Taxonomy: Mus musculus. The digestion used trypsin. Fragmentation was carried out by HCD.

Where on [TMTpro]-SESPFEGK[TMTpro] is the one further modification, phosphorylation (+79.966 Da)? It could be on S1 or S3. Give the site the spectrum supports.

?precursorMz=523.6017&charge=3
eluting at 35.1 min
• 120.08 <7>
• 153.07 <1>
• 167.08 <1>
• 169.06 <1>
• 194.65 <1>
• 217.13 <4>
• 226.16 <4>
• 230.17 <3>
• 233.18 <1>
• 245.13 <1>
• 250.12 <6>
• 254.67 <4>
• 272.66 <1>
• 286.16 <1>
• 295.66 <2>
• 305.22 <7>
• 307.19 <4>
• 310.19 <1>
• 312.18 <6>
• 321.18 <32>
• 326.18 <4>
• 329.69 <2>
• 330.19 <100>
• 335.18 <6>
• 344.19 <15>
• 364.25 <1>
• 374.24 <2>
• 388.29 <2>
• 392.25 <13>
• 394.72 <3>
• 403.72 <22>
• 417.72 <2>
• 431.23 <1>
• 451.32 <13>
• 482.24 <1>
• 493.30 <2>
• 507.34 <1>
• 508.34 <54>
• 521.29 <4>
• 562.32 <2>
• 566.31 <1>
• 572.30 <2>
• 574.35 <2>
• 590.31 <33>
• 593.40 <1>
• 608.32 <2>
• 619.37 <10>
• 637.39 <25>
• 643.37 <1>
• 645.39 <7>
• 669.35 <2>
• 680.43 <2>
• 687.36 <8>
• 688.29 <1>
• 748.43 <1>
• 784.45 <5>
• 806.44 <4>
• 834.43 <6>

The site turns out to be S3: [TMTpro]-SES[Phospho]PFEGK[TMTpro]. The ion evidence from b1 at 392.25 and b2 at 521.29 matches a modified S3 and not a modification on S1.

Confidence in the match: secure
Marked peaks:
| m/z | ion |
|---|---|
| 508.34 | y2 |
| 590.31 | b3-H3PO4 |
| 637.39 | y3 |
| 451.32 | y1 |
| 392.25 | b1 |
| 619.37 | y3-H2O |
| 687.36 | b4-H3PO4 |
| 120.08 | imm F |
| 305.22 | tag ion |
| 834.43 | b5-H3PO4 |
| 784.45 | y4 |
| 217.13 | int. PF-CO |
| 521.29 | b2 |
| 226.16 | y1++ |
| 254.67 | y2++ |
| 493.30 | a2 |
| 688.29 | b3 |
| 364.25 | a1 |
| 310.19 | y3-H2O++ |
| 245.13 | int. PF |